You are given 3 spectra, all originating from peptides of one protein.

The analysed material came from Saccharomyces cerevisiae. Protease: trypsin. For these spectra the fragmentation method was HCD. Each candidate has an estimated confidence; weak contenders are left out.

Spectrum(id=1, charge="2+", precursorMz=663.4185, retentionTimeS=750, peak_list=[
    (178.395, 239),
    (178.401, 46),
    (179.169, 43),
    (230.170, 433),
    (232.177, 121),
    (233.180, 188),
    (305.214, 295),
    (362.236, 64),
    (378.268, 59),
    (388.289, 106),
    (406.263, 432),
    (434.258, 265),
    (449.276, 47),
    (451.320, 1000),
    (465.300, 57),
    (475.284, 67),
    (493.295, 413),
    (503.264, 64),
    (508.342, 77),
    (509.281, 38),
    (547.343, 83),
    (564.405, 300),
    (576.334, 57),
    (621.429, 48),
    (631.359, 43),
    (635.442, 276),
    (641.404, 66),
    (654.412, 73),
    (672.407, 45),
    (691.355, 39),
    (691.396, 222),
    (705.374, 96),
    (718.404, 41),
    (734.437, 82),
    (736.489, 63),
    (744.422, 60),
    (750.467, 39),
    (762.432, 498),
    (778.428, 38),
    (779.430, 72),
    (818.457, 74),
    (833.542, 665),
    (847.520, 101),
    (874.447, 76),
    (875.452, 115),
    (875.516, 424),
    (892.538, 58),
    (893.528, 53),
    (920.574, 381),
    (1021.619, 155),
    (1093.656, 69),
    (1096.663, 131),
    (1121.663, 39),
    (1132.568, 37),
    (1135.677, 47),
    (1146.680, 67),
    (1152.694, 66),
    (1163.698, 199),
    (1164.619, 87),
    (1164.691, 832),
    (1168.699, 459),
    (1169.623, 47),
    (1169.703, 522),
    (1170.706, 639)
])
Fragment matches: y_1 = 451.320, y_2 = 564.405, y_3 = 635.442, y_4 = 736.489, y_5 = 833.542, y_6 = 920.574, b_1 = 406.263, b_2 = 493.295, b_4 = 691.396, b_5 = 762.432, b_6 = 875.516, b_2-H2O = 475.284, b_5-H2O = 744.422, a_1 = 378.268, a_2 = 465.300, a_5 = 734.437, a_6 = 847.520, precursor-H2O++ = 654.412, tag ion = 305.214
Peptide candidates:
- (tmtpro)-TSPTAIK(tmtpro) 99%

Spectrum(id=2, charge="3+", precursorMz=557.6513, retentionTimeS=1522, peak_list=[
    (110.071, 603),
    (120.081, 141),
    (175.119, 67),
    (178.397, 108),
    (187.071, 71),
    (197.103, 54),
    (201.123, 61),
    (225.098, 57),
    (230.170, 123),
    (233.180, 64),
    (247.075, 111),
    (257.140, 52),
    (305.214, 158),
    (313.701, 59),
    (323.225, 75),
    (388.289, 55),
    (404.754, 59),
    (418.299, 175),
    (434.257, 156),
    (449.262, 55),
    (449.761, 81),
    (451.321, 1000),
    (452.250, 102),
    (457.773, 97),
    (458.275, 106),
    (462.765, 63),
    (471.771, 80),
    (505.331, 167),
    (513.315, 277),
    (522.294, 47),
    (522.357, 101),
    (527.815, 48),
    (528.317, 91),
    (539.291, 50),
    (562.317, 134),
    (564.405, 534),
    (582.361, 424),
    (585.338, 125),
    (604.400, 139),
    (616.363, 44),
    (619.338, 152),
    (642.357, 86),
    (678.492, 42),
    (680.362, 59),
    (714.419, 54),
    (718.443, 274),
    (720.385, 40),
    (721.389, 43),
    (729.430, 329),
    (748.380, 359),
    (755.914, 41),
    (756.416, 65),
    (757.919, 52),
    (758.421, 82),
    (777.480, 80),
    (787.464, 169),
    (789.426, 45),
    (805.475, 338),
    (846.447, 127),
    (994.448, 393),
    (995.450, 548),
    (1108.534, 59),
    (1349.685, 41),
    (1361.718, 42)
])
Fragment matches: y_1 = 451.321, y_2 = 564.405, b_1 = 434.257, b_2 = 562.317, b_3 = 619.338, b_4 = 748.380, b_6 = 994.448, a_4 = 720.385, tag ion = 305.214
Peptide candidates:
- (tmtpro)-EQGEMDIIK(tmtpro) 90%

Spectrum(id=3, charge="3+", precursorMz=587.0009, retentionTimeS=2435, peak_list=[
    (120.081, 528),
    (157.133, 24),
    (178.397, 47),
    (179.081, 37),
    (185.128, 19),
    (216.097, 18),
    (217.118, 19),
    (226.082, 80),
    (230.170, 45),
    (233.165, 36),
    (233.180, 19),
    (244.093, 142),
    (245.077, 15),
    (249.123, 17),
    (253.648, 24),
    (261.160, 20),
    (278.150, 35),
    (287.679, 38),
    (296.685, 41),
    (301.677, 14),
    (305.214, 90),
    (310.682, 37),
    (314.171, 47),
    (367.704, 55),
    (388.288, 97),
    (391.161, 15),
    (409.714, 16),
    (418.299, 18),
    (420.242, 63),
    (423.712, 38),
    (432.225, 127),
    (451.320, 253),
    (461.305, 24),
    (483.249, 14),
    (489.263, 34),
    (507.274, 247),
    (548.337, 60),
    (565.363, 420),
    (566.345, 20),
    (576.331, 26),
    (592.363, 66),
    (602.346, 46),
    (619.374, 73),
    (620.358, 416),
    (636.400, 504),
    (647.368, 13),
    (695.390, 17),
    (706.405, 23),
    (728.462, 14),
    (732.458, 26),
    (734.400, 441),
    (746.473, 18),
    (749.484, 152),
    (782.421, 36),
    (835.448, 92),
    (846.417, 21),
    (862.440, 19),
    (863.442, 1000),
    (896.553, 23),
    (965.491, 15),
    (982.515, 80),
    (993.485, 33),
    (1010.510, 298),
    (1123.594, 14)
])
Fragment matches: y_1 = 451.320, y_2 = 565.363, y_3 = 636.400, y_4 = 749.484, y_5 = 896.553, b_1 = 420.242, b_2 = 507.274, b_3 = 620.358, b_4 = 734.400, b_5 = 863.442, b_6 = 1010.510, b_7 = 1123.594, y_2-NH3 = 548.337, y_3-NH3 = 619.374, y_4-NH3 = 732.458, b_2-H2O = 489.263, b_3-H2O = 602.346, b_5-NH3 = 846.417, b_6-NH3 = 993.485, a_3 = 592.363, a_4 = 706.405, a_5 = 835.448, a_6 = 982.515, internal LA-CO = 157.133, internal LA = 185.128, internal NE-CO = 216.097, internal NE-H2O = 226.082, internal FL-CO = 233.165, internal NE = 244.093, internal FL = 261.160, internal NEF = 391.161, F immonium = 120.081, tag ion = 305.214
Peptide candidates:
- (tmtpro)-DSINEFLANK(tmtpro) 99%

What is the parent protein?
Altered inheritance of mitochondria protein 41, mitochondrial (AIM41, Q12032).

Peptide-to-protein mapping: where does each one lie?
DSINEFLANK (88-97), EQGEMDIIK (105-113), TSPTAIK (167-173).

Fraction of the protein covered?
Sequence coverage is 14% (26 of 185 residues).